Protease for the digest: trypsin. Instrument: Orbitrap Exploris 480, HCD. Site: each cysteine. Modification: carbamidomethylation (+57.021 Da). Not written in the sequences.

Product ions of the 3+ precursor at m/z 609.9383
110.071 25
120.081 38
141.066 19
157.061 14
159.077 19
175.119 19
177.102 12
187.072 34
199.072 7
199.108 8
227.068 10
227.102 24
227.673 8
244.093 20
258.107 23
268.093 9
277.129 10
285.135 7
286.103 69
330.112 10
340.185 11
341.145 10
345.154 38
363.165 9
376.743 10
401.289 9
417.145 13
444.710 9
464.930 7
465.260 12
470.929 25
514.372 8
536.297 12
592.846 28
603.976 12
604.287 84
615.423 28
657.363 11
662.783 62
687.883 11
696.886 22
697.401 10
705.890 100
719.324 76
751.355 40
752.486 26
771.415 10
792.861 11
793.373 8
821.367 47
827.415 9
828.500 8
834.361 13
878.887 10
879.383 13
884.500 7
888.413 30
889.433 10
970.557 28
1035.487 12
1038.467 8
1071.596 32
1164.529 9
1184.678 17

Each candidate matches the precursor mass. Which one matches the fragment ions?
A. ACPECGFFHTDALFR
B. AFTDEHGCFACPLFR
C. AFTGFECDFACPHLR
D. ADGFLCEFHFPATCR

The answer is D. For the b and y ions, the match counts are 2 for A, 2 for B, 2 for C and 14 for D.

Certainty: near certain, 99%
Peak identities:
110.071 immonium H
120.081 immonium F
159.077 a2+
175.119 y1+
187.072 b2+
244.093 b3+
285.135 internal FH
444.710 y7++
604.287 y5+
662.783 y10++
719.324 y11++
751.355 y6+
792.861 y12++
821.367 y13++
878.887 y14++
879.383 y14++ M+1
888.413 y7+
1035.487 y8+
1164.529 y9+